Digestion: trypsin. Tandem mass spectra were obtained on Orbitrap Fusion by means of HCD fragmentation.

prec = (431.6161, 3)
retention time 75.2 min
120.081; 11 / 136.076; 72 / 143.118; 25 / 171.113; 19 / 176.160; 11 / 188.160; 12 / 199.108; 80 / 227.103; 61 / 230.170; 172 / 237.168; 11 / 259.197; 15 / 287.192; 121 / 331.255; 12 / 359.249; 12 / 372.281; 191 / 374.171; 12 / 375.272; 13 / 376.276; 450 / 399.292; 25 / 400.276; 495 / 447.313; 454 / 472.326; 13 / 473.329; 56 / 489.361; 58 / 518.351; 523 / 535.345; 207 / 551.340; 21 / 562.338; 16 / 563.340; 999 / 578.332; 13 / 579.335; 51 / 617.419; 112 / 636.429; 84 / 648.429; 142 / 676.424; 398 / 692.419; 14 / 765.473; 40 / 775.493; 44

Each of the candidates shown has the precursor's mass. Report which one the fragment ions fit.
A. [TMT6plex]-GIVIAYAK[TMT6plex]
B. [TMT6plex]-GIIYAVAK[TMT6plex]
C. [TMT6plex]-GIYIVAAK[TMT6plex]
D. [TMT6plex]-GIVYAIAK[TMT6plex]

It is C, [TMT6plex]-GIYIVAAK[TMT6plex]. Matched b and y fragment ions: 4 for A, 6 for B, 9 for C and 4 for D.

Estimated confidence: 0.99
Interpreted peaks: [(563.340, "b3"), (518.351, "y3"), (400.276, "b2"), (447.313, "y2"), (376.276, "y1"), (676.424, "b4"), (535.345, "a3"), (372.281, "a2"), (230.170, "cleaved tag"), (648.429, "a4"), (287.192, "b1"), (617.419, "y4"), (136.076, "Imm-Y"), (775.493, "b5"), (143.118, "internal VA-CO"), (171.113, "internal VA"), (259.197, "a1"), (359.249, "y1-NH3")]